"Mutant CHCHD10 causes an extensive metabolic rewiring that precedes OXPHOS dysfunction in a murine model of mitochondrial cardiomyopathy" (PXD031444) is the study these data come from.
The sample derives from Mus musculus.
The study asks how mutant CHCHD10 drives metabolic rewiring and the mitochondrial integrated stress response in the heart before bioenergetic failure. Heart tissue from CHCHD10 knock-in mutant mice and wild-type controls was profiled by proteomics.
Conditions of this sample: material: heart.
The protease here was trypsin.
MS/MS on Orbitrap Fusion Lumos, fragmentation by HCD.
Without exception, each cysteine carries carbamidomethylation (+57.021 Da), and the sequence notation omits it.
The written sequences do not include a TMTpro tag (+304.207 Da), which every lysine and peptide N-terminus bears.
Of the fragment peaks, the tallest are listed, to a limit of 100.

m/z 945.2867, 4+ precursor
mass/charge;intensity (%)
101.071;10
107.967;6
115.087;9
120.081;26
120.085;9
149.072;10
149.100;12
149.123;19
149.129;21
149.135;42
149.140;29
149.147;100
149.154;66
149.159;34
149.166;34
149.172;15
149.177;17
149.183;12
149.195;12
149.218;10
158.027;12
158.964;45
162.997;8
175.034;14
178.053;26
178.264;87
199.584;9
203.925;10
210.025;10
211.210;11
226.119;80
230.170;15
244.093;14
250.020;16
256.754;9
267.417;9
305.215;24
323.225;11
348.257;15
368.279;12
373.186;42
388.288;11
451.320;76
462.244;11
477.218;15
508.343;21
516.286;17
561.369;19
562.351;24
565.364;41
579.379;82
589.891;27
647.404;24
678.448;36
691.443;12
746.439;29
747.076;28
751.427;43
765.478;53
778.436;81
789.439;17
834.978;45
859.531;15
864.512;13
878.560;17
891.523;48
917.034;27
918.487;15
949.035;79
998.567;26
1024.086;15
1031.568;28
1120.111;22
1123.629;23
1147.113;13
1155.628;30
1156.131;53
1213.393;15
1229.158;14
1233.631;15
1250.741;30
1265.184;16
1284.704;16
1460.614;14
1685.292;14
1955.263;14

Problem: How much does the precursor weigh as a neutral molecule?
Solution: Subtract 1.00728 from the m/z and multiply the result by 4: 3777.118 Da.

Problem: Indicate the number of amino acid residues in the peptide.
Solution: 26 residues in total.

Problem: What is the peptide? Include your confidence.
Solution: AGLSLKDM(+15.99)DLIDVNEAFAPQFLSVQK
Confidence: probable, 90%

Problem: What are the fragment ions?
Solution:
y1	451.320
y2	579.379
y3	678.448
y4	765.478
y5	878.560
y8	1250.741
b6++	589.891
b7++	647.404
b9++	778.436
b10++	834.978
b11++	891.523
b12++	949.035
b13++	998.567
b15++	1120.111
b16++	1155.628
b17++	1229.158
y2-H2O	561.369
y2-NH3	562.351
b16-NH3++	1147.113
a1	348.257
internal PQF	373.186
Imm-Q	101.071
Imm-F	120.081
cleaved tag	305.215
b16++ isotope	1156.131

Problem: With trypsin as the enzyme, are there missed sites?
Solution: The missed-cleavage count is 1, with no cut after K6.

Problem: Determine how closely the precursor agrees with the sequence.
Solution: The calculated m/z comes out at 945.2784, for an error of +8.8 ppm.